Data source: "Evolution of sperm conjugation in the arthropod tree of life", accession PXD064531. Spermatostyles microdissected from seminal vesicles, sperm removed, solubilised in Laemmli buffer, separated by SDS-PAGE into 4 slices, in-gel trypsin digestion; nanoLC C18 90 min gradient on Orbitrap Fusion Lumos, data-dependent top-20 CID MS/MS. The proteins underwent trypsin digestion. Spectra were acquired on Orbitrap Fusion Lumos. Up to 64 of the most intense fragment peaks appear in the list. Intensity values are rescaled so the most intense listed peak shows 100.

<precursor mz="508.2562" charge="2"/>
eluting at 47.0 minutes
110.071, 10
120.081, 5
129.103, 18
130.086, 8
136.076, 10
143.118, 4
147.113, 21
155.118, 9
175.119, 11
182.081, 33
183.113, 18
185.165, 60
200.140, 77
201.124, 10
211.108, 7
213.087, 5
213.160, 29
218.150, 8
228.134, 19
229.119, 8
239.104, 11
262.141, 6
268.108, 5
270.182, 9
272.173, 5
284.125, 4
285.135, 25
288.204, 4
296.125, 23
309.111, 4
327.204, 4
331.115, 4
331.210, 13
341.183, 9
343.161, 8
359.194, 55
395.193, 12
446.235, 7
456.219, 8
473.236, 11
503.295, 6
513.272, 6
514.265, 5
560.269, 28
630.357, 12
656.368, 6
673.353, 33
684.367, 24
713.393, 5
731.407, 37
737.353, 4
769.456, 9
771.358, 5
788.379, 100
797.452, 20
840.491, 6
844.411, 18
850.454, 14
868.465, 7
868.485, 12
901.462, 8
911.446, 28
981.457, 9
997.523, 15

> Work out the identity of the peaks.
788.379  y7
200.140  a2
359.194  y3
673.353  y6
560.269  y5
147.113  y1
228.134  b2
129.103  y1-18
473.236  y4
341.183  y3-18
130.086  y1-17
901.462  y8
343.161  b3
211.108  b2-17
262.141  y2
771.358  y7-17
737.353  b7-17

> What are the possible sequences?
NLDLSNPDK
Assignment confidence: 0.99

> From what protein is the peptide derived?
Uncharacterized protein (g.12132, A0A1B6EU44, Cuerna arida), residues 266 to 274.

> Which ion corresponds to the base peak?
Ion: y7. m/z: 788.379. Corresponds to the last 7 residues (DLSNPDK), charge 1+.

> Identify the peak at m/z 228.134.
The peak at m/z 228.134 is the ion b2, which here means the first 2 residues (NL), charge 1+.

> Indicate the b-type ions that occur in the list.
b2 and b3.